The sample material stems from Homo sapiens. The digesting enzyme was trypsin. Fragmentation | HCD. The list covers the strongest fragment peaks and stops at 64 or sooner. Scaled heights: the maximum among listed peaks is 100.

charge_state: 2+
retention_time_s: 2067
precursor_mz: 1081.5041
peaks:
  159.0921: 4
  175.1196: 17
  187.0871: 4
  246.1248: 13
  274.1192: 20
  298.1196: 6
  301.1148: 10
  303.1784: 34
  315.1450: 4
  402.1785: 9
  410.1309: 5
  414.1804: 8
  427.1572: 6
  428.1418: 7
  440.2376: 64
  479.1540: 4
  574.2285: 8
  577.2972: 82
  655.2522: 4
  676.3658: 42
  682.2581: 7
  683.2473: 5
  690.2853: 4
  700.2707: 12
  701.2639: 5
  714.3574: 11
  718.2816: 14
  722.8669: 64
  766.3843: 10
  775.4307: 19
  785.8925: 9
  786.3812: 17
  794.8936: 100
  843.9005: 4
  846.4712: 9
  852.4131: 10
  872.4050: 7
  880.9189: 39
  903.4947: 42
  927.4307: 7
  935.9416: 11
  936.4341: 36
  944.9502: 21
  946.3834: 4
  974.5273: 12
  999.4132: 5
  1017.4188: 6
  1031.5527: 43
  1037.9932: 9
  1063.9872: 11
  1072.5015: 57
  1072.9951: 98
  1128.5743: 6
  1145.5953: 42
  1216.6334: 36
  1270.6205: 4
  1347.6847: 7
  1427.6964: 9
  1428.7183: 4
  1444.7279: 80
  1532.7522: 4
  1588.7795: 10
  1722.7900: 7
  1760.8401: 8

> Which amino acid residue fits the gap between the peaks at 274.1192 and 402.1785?
The distance between the peaks is 128.0593, which fits the residue mass of glutamine (Q), 128.0586.

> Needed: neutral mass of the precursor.
(m/z − 1.00728) × 2 = 2160.994 Da.

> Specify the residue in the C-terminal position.
Arginine (R)

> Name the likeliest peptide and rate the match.
SWQGDGSPMANGAGAVVHHQR
Estimated probability: 0.99

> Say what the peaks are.
  175.1196 y(1)+
  303.1784 y(2)+
  440.2376 y(3)+
  577.2972 y(4)+
  676.3658 y(5)+
  775.4307 y(6)+
  846.4712 y(7)+
  903.4947 y(8)+
  974.5273 y(9)+
  1031.5527 y(10)+
  1145.5953 y(11)+
  1216.6334 y(12)+
  1347.6847 y(13)+
  1444.7279 y(14)+
  722.8669 y(14)++
  766.3843 y(15)++
  1588.7795 y(16)+
  794.8936 y(16)++
  852.4131 y(17)++
  1760.8401 y(18)+
  880.9189 y(18)++
  944.9502 y(19)++
  1037.9932 y(20)++
  274.1192 b(2)+
  402.1785 b(3)+
  574.2285 b(5)+
  718.2816 b(7)+
  946.3834 b(9)+
  1017.4188 b(10)+
  1128.5743 y(11)-NH3+
  1427.6964 y(14)-NH3+
  714.3574 y(14)-NH3++
  785.8925 y(16)-H2O++
  786.3812 y(16)-NH3++
  843.9005 y(17)-NH3++
  872.4050 y(18)-NH3++
  935.9416 y(19)-H2O++
  936.4341 y(19)-NH3++
  700.2707 b(7)-H2O+
  246.1248 a(2)+
  690.2853 a(7)+
  1072.5015 precursor-H2O++
  1072.9951 precursor-NH3++
  301.1148 internal QGD
  315.1450 internal WQ
  414.1804 internal PMAN
  159.0921 imm. W

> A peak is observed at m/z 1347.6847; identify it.
That's y(13)+ at m/z 1347.6847, in other words the last 13 residues (MANGAGAVVHHQR), charge 1+.

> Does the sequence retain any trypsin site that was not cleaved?
It has none.

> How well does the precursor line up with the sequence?
We calculate m/z 1081.5009, so the error is +3.0 ppm.